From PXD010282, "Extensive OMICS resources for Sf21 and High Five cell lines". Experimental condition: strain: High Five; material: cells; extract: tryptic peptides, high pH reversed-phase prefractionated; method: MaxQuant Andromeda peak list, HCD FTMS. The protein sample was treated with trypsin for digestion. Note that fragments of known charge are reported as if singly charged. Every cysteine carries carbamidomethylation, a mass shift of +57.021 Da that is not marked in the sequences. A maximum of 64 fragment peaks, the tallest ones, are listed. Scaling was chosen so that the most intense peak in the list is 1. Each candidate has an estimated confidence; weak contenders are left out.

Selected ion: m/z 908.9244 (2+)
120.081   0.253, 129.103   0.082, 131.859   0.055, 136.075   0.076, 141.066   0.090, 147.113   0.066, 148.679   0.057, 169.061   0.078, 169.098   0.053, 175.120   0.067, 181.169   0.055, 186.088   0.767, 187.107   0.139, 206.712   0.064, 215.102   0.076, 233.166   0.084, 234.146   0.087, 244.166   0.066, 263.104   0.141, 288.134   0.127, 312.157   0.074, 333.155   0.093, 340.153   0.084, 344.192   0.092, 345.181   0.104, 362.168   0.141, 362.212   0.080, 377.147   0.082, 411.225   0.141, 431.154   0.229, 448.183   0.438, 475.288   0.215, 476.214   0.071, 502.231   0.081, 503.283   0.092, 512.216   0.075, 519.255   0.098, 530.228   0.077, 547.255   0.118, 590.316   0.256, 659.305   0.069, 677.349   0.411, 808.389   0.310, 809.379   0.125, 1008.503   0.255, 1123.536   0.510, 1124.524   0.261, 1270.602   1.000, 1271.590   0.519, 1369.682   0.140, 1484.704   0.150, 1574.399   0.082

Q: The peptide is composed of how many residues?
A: Residues: 16.

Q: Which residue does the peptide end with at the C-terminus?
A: Residue: lysine (K).

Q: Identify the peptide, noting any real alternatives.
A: ANFDVFDVTMSDLQSK (secure)

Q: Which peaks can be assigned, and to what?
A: {"120.081": "imm. F", "129.103": "y1-H2O", "147.113": "y1", "169.061": "b2-NH3", "186.088": "b2", "187.107": "int. DV-CO", "215.102": "int. DV", "234.146": "y2", "263.104": "int. FD", "333.155": "b3", "344.192": "y3-H2O", "345.181": "y3-NH3", "377.147": "int. NFD", "431.154": "b4-NH3", "448.183": "b4", "475.288": "y4", "476.214": "int. NFDV", "519.255": "a5", "530.228": "b5-NH3", "547.255": "b5", "590.316": "y5", "677.349": "y6", "808.389": "y7", "1008.503": "y9", "1123.536": "y10", "1270.602": "y11", "1369.682": "y12", "1484.704": "y13"}

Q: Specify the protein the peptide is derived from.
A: Phosphoribosylformylglycinamidine synthase (LOC113502690, A0A7E5WHE2, Trichoplusia ni), residues 1134 to 1149; number of other genes with the same peptide: 1.

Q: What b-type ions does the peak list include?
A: b2, b3, b4 and b5.

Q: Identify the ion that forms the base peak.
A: Assignment for m/z 1270.602: y11, i.e. the last 11 residues (FDVTMSDLQSK), charge 1+.